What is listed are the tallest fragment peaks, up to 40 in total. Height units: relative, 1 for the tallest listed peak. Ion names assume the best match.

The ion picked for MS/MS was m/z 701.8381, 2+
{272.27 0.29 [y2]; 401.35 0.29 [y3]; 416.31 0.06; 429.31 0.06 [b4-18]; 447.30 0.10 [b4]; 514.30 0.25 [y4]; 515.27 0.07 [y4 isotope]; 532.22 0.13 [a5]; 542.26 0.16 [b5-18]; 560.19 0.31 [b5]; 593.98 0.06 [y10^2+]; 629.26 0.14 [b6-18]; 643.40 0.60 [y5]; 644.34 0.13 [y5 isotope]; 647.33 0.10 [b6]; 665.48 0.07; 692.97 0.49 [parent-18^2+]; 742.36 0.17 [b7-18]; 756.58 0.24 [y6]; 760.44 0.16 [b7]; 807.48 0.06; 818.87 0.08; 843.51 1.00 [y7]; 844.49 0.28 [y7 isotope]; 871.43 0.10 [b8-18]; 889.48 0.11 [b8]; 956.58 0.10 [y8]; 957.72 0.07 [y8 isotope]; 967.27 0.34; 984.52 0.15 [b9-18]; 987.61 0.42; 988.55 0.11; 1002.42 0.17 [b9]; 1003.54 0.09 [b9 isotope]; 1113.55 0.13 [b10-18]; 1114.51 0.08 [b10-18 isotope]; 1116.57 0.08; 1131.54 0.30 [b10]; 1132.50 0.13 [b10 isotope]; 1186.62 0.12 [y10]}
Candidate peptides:
1) SEDDISIELEPR [0.99]
Elemental formula: C58H95N15O25
Monoisotopic mass: 1401.6624 Da
Mass error: -0.5 ppm
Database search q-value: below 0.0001
Observed mass: 1401.662 Da

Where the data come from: Organisms in this study: Bathymodiolus thermophilus and Bathymodiolus azoricus. Sample details: material: gill tissue. Protease used: trypsin. Fragment masses are of low resolution, good to about 0.5 m/z.